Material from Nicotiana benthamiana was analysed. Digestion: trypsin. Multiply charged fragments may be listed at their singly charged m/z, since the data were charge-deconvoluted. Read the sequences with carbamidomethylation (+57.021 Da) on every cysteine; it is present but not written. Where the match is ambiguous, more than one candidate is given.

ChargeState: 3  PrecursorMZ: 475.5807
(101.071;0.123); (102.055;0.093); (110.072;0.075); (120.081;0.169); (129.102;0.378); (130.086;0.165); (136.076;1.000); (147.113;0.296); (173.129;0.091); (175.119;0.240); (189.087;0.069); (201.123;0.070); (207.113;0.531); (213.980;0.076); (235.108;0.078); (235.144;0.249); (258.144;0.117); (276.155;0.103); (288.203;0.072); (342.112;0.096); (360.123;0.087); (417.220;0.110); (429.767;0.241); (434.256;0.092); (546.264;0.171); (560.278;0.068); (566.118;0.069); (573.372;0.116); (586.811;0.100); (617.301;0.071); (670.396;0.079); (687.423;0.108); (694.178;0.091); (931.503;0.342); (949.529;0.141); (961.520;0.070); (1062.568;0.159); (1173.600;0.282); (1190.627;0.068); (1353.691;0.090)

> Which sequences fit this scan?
{"AYQTTDKDILEK": "99%"}

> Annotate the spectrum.
m/z 147.11: y1
m/z 276.16: y2
m/z 961.52: y8
m/z 1062.57: y9
m/z 1190.63: y10
m/z 1353.69: y11
m/z 235.11: b2
m/z 129.10: y1-H2O
m/z 130.09: y1-NH3
m/z 258.14: y2-H2O
m/z 1173.60: y10-NH3
m/z 586.81: y10-H2O 2+
m/z 207.11: a2
m/z 101.07: Imm-Q
m/z 102.06: Imm-E
m/z 136.08: Imm-Y

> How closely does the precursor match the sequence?
Referenced to the computed m/z of 475.5804, the error is +0.6 ppm.

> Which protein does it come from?
protein-serine/threonine phosphatase (LOC104214199, A0A1U7VII5, Nicotiana sylvestris), residues 111 to 122 (other genes whose proteins hold it: 1).